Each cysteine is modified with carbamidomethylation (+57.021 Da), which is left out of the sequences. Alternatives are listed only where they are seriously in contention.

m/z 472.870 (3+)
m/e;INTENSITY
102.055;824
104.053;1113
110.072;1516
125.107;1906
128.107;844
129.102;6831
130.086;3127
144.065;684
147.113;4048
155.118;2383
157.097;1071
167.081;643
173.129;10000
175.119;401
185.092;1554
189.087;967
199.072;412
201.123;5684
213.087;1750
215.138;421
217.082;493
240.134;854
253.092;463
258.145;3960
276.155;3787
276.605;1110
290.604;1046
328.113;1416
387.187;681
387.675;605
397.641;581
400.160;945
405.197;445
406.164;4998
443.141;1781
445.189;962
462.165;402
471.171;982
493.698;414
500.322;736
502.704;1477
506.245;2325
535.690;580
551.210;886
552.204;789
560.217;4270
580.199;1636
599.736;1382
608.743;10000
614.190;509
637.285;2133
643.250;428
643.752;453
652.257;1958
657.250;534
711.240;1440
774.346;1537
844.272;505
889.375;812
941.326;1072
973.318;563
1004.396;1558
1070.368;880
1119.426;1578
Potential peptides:
- LSPDDDHMTEEK: 99%
Formula: C57H89N15O25S; Monoisotopic mass: 1415.5875 Da; Explained intensity: 81%; Bonds covered: 11 of 11; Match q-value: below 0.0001; Protein: Uncharacterized protein (NEMVEDRAFT_v1g167354, A7S7E1); Position in protein: 527-538; Observed mass: 1415.588 Da; Order taken from the database: none
Fragment annotation: immonium E (102.06) | immonium M (104.05) | immonium H (110.07) | y1-H2O (129.10) | y1-NH3 (130.09) | y1 (147.11) | internal-SP-CO (157.10) | internal-SP-H2O (167.08) | a2 (173.13) | internal-SP (185.09) | b2 (201.12) | internal-PD (213.09) | internal-DH (253.09) | y2-H2O (258.15) | y2 (276.16) | internal-PDD (328.11) | y3-H2O (387.19) | y6++ (387.68) | y3 (405.20) | y10+++ (406.16) | internal-PDDD (443.14) | y7++ (445.19) | y8-H2O++ (493.70) | y8++ (502.70) | y4 (506.25) | y9-H2O++ (551.21) | y9++ (560.22) | internal-PDDDH (580.20) | y10-H2O++ (599.74) | y10++ (608.74) | y5 (637.29) | y11-NH3++ (643.75) | y11++ (652.26) | internal-PDDDHM (711.24) | y6 (774.35) | y7 (889.38) | y8 (1004.40) | y9 (1119.43)

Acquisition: Sample species: Nematostella vectensis. Digestion enzyme: trypsin. MS2 spectra: HCD, acquired on Q Exactive.